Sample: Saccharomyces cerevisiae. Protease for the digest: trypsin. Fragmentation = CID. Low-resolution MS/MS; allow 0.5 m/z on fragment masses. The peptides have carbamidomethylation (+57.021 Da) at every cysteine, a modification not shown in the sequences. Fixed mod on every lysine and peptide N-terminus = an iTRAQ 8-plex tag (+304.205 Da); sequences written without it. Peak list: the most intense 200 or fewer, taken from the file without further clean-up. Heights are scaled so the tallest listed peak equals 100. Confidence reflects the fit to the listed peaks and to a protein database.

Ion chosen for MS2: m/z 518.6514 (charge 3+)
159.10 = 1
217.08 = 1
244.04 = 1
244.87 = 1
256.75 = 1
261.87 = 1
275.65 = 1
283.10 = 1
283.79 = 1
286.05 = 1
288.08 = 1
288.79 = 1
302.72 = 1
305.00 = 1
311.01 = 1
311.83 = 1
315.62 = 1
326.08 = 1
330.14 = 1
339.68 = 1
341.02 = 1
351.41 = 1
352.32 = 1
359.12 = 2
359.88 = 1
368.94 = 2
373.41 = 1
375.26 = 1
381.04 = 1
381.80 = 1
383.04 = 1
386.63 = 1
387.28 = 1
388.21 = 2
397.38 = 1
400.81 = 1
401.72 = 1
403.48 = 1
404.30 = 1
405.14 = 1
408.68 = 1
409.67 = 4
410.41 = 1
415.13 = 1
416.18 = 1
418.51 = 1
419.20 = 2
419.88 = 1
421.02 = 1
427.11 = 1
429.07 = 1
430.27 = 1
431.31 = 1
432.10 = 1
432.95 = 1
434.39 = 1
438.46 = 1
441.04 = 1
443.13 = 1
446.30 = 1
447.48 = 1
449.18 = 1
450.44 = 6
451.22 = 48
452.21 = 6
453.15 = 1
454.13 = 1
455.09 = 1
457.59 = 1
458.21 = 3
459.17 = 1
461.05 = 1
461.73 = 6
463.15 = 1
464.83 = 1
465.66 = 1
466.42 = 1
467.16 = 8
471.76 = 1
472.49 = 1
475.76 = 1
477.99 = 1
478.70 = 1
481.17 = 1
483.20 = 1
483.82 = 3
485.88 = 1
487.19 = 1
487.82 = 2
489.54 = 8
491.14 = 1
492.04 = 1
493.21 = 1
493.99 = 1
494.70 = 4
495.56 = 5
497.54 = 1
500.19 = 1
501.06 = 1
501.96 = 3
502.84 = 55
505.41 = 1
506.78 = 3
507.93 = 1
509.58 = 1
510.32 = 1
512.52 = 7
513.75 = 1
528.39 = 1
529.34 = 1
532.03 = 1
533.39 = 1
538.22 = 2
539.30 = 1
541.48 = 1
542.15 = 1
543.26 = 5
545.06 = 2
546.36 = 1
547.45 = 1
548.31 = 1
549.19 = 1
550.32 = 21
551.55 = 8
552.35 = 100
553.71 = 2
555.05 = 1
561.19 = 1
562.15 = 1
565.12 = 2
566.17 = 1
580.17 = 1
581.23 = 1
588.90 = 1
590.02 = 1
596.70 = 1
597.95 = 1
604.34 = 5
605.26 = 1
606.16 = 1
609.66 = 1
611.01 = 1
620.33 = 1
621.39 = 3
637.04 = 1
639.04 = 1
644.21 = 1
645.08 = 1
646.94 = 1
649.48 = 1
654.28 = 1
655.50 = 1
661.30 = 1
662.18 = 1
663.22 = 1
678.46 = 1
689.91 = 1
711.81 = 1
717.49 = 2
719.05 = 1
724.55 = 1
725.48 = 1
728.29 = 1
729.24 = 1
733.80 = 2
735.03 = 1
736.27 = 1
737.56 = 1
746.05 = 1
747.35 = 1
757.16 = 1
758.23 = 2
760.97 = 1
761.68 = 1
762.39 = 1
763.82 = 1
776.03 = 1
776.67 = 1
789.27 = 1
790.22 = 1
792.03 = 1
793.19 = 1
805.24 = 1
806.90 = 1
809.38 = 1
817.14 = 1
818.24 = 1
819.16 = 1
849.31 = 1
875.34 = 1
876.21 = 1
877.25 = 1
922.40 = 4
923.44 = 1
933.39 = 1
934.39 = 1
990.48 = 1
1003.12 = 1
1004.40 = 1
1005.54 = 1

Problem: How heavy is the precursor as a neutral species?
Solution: 1552.932 Da, calculated as (m/z − 1.00728) × 3.

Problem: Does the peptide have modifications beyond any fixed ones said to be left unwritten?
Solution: No, none to report.

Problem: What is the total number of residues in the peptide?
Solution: It contains 9 residues.

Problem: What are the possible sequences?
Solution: DAILTDAVK
Confidence in the match: high, 95%
Not ruled out: EGLIDTAVK - very low, 5%
Different peptides fit this precursor.

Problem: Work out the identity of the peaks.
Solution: b_8++ 552.35; b_7++ 502.84; y_1 451.22; y_2 550.32; y_1 13C 452.21; b_8-H2O++ 543.26; b_3 604.34; b_5++ 409.67; b_6-H2O++ 458.21; y_3 621.39; b_4 717.49; b_3 13C 605.26

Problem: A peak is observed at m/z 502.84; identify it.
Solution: You are looking at b_7++ at m/z 502.84, which corresponds to the first 7 residues (DAILTDA), charge 2+.

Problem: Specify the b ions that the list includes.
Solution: b3, b4, b5, b7 and b8.

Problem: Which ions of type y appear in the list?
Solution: y1, y2 and y3.